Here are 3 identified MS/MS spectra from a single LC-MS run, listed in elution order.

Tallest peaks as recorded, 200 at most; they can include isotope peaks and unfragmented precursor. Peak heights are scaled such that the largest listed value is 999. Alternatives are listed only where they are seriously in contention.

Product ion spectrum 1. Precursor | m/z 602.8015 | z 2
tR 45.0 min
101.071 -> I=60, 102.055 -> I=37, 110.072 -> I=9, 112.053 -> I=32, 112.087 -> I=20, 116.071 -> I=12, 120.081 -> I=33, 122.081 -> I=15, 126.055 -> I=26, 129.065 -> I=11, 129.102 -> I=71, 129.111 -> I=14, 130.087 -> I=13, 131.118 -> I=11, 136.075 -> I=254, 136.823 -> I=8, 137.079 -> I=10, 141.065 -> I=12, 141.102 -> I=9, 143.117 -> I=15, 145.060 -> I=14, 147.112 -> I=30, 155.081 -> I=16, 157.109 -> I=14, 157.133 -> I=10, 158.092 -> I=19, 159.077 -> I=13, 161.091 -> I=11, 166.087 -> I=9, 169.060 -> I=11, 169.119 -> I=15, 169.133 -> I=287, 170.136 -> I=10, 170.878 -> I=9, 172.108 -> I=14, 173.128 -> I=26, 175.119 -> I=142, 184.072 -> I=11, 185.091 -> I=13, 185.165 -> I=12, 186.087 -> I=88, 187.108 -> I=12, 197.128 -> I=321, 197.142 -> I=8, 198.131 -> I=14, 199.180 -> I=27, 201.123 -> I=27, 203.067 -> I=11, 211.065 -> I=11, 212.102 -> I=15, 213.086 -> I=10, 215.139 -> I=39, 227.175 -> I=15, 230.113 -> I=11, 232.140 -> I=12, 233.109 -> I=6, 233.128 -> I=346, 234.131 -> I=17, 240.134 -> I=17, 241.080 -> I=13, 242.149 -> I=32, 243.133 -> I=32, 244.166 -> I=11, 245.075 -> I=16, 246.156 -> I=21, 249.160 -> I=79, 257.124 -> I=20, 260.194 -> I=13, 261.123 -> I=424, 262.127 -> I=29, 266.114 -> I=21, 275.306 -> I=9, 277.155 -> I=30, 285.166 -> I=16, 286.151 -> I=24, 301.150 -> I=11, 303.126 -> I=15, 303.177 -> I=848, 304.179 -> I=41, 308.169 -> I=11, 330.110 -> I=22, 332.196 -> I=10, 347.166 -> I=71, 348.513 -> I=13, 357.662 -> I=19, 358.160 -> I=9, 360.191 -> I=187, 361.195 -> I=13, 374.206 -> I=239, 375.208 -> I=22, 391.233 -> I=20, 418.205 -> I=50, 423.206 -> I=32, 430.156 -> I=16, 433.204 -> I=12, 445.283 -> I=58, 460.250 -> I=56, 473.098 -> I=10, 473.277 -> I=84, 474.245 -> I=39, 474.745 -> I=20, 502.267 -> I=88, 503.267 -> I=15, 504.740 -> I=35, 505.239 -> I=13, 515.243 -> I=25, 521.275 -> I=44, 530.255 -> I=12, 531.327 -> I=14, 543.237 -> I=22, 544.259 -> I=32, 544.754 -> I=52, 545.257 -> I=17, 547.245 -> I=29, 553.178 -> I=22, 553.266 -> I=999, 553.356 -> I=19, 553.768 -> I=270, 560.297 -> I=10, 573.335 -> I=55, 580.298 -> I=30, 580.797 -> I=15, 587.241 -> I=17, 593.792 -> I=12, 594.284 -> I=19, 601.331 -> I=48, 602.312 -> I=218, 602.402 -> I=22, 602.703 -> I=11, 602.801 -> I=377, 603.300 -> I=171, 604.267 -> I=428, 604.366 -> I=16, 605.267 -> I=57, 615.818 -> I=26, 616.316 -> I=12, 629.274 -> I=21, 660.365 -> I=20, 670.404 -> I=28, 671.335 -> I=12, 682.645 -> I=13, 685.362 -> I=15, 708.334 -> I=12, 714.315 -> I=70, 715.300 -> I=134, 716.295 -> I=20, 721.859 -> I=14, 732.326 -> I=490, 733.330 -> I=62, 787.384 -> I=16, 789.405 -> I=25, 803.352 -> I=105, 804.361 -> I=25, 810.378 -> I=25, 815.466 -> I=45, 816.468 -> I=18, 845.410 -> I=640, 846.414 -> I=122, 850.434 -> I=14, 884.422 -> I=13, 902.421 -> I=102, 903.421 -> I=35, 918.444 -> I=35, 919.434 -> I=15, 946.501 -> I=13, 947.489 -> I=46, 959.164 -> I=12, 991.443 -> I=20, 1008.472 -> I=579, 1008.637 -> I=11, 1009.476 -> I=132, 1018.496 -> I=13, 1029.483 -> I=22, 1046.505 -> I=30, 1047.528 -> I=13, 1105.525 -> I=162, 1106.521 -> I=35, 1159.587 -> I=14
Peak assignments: 175.119 is y(1) +R; 303.177 is y(2) +Q; 418.205 is y(3) +D; 547.245 is y(4) +E; 732.326 is y(6) +QG; 845.410 is y(7) +L; 423.206 is y(7) 2+; 1008.472 is y(8) +Y; 504.740 is y(8) 2+; 1105.525 is y(9) +P; 553.266 is y(9) 2+; 197.128 is b(2) +VP; 360.191 is b(3) +Y; 473.277 is b(4) +L; 902.421 is b(8); 157.109 is y(1)-H2O; 158.092 is y(1)-NH3; 285.166 is y(2)-H2O; 286.151 is y(2)-NH3; 587.241 is y(5)-NH3; 714.315 is y(6)-H2O; 715.300 is y(6)-NH3; 357.662 is y(6)-H2O 2+; 991.443 is y(8)-NH3; 544.259 is y(9)-H2O 2+; 544.754 is y(9)-NH3 2+; 169.133 is a(2); 332.196 is a(3); 445.283 is a(4); 593.792 is precursor-H2O 2+; 594.284 is precursor-NH3 2+; 602.801 is precursor 2+; 186.087 is QG internal; 233.128 is PY-CO internal; 242.149 is LQ internal; 245.075 is ED internal; 249.160 is YL-CO internal; 261.123 is PY internal; 277.155 is YL internal; 374.206 is PYL internal; 430.156 is QGED internal; 502.267 is PYLQ internal; 101.071 is Q immonium; 102.055 is E immonium; 112.087 is R-NH3 immonium; 136.075 is Y immonium; 137.079 is Y immonium iso1; 170.136 is a(2) iso1; 198.131 is b(2) iso1; 234.131 is PY-CO internal iso1; 262.127 is PY internal iso1; 304.179 is y(2) iso1; 358.160 is y(6)-H2O 2+ iso1; 361.195 is b(3) iso1; 375.208 is PYL internal iso1; 503.267 is PYLQ internal iso1; 505.239 is y(8) 2+ iso1; 545.257 is y(9)-NH3 2+ iso1; 553.768 is y(9) 2+ iso1; 603.300 is precursor 2+ iso1; 733.330 is y(6) iso1; 846.414 is y(7) iso1; 903.421 is b(8) iso1; 1009.476 is y(8) iso1; 1106.521 is y(9) iso1
Possible sequences:
- VPYLQGEDQR, 99%
PTMs: none | Monoisotopic mass: 1203.5884 Da | Precursor mass error: +0.0 ppm | Bonds covered: 8 of 9
Apparently also in the isolation window: QAM[+15.9949]TQALQEEEEKVR, charge 3, m/z 602.63; its peaks: 531.327 is y(4); 660.365 is y(5); 789.405 is y(6); 918.444 is y(7); 1046.505 is y(8); 1159.587 is y(9)

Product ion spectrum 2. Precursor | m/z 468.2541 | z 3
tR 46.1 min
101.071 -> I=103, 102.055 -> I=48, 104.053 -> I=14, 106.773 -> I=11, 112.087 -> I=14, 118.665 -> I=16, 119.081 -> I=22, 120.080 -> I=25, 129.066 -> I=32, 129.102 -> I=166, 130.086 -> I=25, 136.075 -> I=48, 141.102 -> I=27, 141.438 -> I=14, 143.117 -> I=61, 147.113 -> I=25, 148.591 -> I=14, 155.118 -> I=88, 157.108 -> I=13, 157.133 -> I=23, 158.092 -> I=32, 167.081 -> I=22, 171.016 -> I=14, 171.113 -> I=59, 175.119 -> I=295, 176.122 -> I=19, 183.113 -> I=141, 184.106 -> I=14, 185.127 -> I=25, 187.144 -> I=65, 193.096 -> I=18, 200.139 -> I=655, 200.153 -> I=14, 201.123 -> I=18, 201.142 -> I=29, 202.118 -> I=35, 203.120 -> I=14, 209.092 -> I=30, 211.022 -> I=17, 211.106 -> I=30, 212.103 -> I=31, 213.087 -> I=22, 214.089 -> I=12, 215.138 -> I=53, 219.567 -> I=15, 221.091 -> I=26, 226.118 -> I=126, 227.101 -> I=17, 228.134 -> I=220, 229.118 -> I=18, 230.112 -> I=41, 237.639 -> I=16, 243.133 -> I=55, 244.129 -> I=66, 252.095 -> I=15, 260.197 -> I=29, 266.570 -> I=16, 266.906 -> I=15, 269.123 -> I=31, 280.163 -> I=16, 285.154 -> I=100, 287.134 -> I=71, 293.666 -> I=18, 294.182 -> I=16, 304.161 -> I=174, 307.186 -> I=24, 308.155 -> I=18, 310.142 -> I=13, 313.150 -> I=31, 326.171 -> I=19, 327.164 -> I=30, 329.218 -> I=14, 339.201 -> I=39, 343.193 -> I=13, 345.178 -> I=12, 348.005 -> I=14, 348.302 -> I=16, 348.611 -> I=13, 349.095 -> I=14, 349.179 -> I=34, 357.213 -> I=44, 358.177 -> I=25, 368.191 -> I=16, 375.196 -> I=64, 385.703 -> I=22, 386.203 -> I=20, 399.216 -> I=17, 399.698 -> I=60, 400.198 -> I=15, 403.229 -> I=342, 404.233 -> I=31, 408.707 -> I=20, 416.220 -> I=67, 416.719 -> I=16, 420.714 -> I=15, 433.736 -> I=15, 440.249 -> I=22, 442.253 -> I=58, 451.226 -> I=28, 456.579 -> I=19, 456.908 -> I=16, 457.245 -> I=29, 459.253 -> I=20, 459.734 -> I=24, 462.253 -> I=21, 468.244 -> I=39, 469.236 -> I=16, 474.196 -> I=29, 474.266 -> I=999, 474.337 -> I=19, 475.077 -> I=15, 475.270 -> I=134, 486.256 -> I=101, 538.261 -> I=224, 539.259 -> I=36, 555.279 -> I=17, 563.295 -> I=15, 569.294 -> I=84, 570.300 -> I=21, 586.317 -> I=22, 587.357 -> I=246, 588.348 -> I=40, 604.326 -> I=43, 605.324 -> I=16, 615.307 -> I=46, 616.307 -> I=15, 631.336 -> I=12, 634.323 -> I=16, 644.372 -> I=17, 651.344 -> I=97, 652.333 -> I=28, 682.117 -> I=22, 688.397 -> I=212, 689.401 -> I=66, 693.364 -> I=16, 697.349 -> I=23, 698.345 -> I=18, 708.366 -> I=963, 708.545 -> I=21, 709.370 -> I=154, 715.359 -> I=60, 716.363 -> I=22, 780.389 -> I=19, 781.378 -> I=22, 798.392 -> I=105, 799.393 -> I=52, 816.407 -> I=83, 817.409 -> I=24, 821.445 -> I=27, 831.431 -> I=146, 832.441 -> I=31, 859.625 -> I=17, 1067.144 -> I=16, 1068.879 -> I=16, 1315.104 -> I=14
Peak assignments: 175.119 is y(1) +R; 304.161 is y(2) +E; 403.229 is y(3) +V; 202.118 is y(3) 2+; 474.266 is y(4) +A; 237.639 is y(4) 2+; 294.182 is y(5) 2+ +L; 688.397 is y(6) +T; 459.253 is y(8) 2+ +TQ; 644.372 is y(11) 2+ +KLE; 244.129 is b(2) +DK; 357.213 is b(3) +L; 486.256 is b(4) +E; 715.359 is b(6) +TQ; 816.407 is b(7) +T; 408.707 is b(7) 2+; 157.108 is y(1)-H2O; 158.092 is y(1)-NH3; 287.134 is y(2)-NH3; 226.118 is b(2)-H2O; 227.101 is b(2)-NH3; 339.201 is b(3)-H2O; 569.294 is b(5)-H2O; 697.349 is b(6)-H2O; 349.179 is b(6)-H2O 2+; 798.392 is b(7)-H2O; 399.698 is b(7)-H2O 2+; 329.218 is a(3); 462.253 is precursor-H2O 3+; 143.117 is AV-CO internal; 157.133 is LA-CO internal; 171.113 is AV internal; 185.127 is LA internal; 187.144 is TL-CO internal; 201.123 is VE-CO internal; 211.106 is VE-H2O internal; 212.103 is TQ-H2O internal; 215.138 is TL internal; 229.118 is VE internal; 230.112 is TQ internal; 243.133 is LE internal; 101.071 is Q immonium; 102.055 is E immonium; 112.087 is R-NH3 immonium; 176.122 is y(1) iso1; 400.198 is b(7)-H2O 2+ iso1; 404.233 is y(3) iso1; 475.270 is y(4) iso1; 570.300 is b(5)-H2O iso1; 689.401 is y(6) iso1; 716.363 is b(6) iso1; 799.393 is b(7)-H2O iso1; 817.409 is b(7) iso1
Possible sequences:
- DKLETQTLAVER, 99%
PTMs: none | Monoisotopic mass: 1401.7464 Da | Precursor mass error: -4.2 ppm | Bonds covered: 10 of 11

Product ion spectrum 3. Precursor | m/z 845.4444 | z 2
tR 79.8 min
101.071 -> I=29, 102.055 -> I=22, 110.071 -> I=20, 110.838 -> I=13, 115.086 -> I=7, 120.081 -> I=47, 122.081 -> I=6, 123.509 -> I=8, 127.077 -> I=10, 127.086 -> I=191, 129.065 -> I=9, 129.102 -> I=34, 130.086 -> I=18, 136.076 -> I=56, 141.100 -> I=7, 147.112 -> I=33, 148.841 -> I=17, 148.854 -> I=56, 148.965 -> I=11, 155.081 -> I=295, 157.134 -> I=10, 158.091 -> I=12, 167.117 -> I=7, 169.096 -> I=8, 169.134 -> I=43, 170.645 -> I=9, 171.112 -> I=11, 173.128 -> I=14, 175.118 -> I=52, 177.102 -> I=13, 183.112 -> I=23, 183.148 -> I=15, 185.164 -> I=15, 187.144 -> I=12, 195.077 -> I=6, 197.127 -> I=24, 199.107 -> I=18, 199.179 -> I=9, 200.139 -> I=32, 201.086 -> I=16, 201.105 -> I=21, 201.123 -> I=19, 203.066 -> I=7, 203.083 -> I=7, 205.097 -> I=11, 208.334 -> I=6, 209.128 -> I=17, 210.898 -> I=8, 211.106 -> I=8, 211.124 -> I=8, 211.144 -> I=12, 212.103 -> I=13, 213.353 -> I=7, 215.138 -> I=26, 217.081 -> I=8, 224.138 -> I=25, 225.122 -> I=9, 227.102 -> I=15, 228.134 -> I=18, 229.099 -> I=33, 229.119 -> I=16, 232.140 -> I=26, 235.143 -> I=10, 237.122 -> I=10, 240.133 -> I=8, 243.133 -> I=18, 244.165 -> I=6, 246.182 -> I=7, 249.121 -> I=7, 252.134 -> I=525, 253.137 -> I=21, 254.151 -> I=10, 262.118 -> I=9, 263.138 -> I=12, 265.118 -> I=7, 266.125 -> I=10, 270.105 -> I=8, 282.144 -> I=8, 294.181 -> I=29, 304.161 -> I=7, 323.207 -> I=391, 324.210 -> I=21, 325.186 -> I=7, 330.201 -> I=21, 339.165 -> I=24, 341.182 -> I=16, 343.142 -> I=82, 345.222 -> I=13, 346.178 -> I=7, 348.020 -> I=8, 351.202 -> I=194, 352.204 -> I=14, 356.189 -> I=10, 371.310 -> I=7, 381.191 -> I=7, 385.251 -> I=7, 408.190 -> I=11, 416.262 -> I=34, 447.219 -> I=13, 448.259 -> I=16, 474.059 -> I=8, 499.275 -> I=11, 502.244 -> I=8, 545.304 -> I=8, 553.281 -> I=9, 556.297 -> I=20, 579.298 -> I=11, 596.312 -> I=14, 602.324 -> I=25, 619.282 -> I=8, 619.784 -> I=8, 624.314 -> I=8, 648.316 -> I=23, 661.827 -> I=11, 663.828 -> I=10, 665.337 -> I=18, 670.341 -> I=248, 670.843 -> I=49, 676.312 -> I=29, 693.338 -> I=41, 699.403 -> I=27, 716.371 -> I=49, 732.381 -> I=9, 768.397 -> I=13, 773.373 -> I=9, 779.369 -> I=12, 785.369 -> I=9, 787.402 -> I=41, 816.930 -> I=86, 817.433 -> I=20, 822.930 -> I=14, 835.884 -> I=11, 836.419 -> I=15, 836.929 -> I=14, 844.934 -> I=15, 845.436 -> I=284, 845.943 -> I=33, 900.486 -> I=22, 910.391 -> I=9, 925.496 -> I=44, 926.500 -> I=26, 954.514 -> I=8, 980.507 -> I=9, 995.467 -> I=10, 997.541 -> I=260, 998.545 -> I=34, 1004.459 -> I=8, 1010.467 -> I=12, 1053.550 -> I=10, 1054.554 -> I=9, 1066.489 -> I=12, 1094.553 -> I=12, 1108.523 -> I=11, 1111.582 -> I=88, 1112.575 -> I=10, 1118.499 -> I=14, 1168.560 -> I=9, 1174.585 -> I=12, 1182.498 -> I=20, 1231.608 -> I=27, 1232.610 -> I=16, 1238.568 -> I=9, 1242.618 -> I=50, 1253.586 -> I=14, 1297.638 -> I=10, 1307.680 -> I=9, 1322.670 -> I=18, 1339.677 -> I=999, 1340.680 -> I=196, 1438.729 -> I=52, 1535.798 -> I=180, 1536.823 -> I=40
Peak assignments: 175.118 is y(1) +R; 232.140 is y(2) +G; 345.222 is y(3) +L; 416.262 is y(4) +A; 545.304 is y(5) +E; 602.324 is y(6) +G; 716.371 is y(7) +N; 787.402 is y(8) +A; 900.486 is y(9) +L; 997.541 is y(10) +P; 499.275 is y(10) 2+; 1111.582 is y(11) +N; 556.297 is y(11) 2+; 1242.618 is y(12) +M; 1339.677 is y(13) +P; 670.341 is y(13) 2+; 1438.729 is y(14) +V; 1535.798 is y(15) +P; 768.397 is y(15) 2+; 816.930 is y(16) 2+ +P; 155.081 is b(2) +GP; 252.134 is b(3) +P; 351.202 is b(4) +V; 448.259 is b(5) +P; 579.298 is b(6) +M; 693.338 is b(7) +N; 158.091 is y(1)-NH3; 980.507 is y(10)-NH3; 1094.553 is y(11)-NH3; 661.827 is y(13)-NH3 2+; 676.312 is b(7)-NH3; 773.373 is b(8)-NH3; 127.086 is a(2); 224.138 is a(3); 323.207 is a(4); 845.436 is precursor 2+; 169.134 is PV-CO internal; 171.112 is LG internal; 183.148 is PL-CO internal; 197.127 is PV internal; 201.086 is EA internal; 201.105 is PM-CO internal; 211.144 is PL internal; 212.103 is NP internal; 229.099 is PM internal; 294.181 is PPV internal; 325.186 is NPL internal; 343.142 is PMN internal; 356.189 is LANG internal; 553.281 is PMNPL internal; 624.314 is PMNPLA internal; 102.055 is E immonium; 253.137 is b(3) iso1; 324.210 is a(4) iso1; 352.204 is b(4) iso1; 670.843 is y(13) 2+ iso1; 817.433 is y(16) 2+ iso1; 845.943 is precursor 2+ iso1; 998.545 is y(10) iso1; 1340.680 is y(13) iso1
Possible sequences:
- GPPVPMNPLANGEALGR, 99%
PTMs: none | Monoisotopic mass: 1688.8668 Da | Precursor mass error: +4.4 ppm | Bonds covered: 16 of 16

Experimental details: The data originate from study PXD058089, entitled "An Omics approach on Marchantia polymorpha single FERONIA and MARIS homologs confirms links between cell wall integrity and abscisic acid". Sample source (organism): Marchantia polymorpha. Sample conditions: run type: fraction series; material: thallus with rhizoids; pooled conditions: Tak-1, Tak-2, Mpfer-1, Mpmri-1; extract: strong cation exchange fractionation; fraction: SCX fraction 6. Proteolysis: trypsin. Instrument and fragmentation method: Q Exactive Plus, HCD.